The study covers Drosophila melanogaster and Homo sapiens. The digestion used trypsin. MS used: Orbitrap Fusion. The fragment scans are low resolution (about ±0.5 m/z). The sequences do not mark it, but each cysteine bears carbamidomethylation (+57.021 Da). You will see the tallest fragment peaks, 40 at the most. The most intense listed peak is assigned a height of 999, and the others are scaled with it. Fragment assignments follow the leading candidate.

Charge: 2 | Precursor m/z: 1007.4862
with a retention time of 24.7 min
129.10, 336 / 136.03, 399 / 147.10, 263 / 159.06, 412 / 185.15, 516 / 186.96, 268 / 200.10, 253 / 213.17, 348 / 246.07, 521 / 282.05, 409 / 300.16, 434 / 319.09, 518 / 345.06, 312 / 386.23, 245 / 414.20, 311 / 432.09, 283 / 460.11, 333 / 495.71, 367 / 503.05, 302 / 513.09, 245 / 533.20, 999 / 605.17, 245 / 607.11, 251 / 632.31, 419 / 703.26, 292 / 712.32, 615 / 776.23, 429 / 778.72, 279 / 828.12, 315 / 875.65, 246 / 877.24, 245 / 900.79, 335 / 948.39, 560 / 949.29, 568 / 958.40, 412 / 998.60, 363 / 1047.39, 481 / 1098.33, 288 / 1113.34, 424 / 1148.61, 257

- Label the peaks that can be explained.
  147.10: y1+, 319.09: y3+, 432.09: y4+, 533.20: y5+, 632.31: y6+, 703.26: y7+, 1113.34: y10+, 607.11: y11++, 213.17: b2+, 300.16: b3+, 1148.61: b11+, 129.10: y1-H2O+, 186.96: y2-NH3+, 282.05: b3-H2O+, 185.15: a2+, 998.60: prec-H2O++, 136.03: immonium Y

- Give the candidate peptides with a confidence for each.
  IVSVGCGEVCSYAVTIDGK
Conf.: 0.99